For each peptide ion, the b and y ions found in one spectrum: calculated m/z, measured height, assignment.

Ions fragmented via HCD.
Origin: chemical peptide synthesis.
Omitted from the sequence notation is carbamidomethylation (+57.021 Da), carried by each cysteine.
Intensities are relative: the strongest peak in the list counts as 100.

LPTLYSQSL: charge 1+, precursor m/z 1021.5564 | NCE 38
[132.102] 4 y(1)
[211.144] 28 b(2)
[219.134] 3 y(2)
[312.192] 100 b(3)
[347.193] 2 y(3)
[425.276] 18 b(4)
[434.225] 1 y(4)
[588.339] 4 b(5)
[597.288] 1 y(5)
[675.371] 2 b(6)
[890.462] 1 b(8)

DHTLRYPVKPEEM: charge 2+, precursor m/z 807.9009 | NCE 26
[150.058] 3 y(1)
[253.093] 14 b(2)
[279.101] 4 y(2)
[354.141] 4 b(3)
[467.225] 3 b(4)
[505.196] 100 y(4)
[555.806] 4 b(9)++
[604.333] 7 b(10)++
[623.326] 8 b(5)
[633.291] 17 y(5)
[668.854] 21 b(11)++
[681.858] 3 y(11)++
[733.375] 36 b(12)++
[750.387] 63 y(12)++
[786.389] 14 b(6)
[829.412] 8 y(7)
[982.510] 20 b(8)
[992.476] 6 y(8)
[1110.605] 92 b(9)
[1148.577] 3 y(9)
[1362.709] 4 y(11)

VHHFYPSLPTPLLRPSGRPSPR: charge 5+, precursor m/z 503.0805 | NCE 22
[237.135] 1 b(2)
[342.666] 7 b(5)++
[374.194] 1 b(3)
[391.193] 2 b(6)++
[434.709] 5 b(7)++
[444.933] 7 y(12)+++
[478.616] 2 y(13)+++
[491.251] 10 b(8)++
[505.286] 2 y(9)++
[510.967] 100 y(14)+++
[521.262] 5 b(4)
[548.662] 7 y(15)+++
[577.672] 12 y(16)+++
[610.023] 30 y(17)+++
[666.897] 1 y(12)++
[684.325] 11 b(5)
[765.947] 1 y(14)++
[868.410] 3 b(7)
[981.494] 3 b(8)

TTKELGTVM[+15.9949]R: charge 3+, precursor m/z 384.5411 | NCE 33
[175.119] 47 y(1)
[203.103] 19 b(2)
[211.115] 12 y(3)++
[261.639] 3 y(4)++
[322.154] 100 y(2)
[331.198] 12 b(3)
[421.223] 72 y(3)
[460.240] 40 b(4)
[475.260] 7 y(8)++
[522.270] 23 y(4)
[573.324] 5 b(5)
[579.292] 41 y(5)
[630.346] 9 b(6)
[692.376] 20 y(6)
[821.419] 23 y(7)

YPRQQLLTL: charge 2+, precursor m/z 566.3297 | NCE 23
[132.102] 6 y(1)
[233.150] 84 y(2)
[261.123] 1 b(2)
[337.174] 3 b(5)++
[346.234] 8 y(3)
[393.716] 27 b(6)++
[417.224] 2 b(3)
[450.259] 37 b(7)++
[459.318] 1 y(4)
[484.798] 4 y(8)++
[500.782] 58 b(8)++
[545.283] 2 b(4)
[673.342] 10 b(5)
[786.426] 38 b(6)
[871.536] 6 y(7)
[899.510] 100 b(7)
[968.589] 3 y(8)
[1000.557] 11 b(8)

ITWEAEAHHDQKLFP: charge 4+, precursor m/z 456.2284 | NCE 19
[116.071] 22 y(1)
[215.139] 31 b(2)
[263.139] 6 y(2)
[364.858] 6 y(9)+++
[442.735] 4 y(7)++
[511.264] 6 y(8)++
[530.261] 9 b(4)
[536.592] 70 y(13)+++
[546.783] 12 y(9)++
[569.614] 14 b(14)+++
[570.274] 100 y(14)+++
[601.298] 3 b(5)
[611.304] 9 y(10)++
[646.823] 24 y(11)++
[711.344] 43 y(12)++
[723.842] 3 b(12)++
[804.384] 3 y(13)++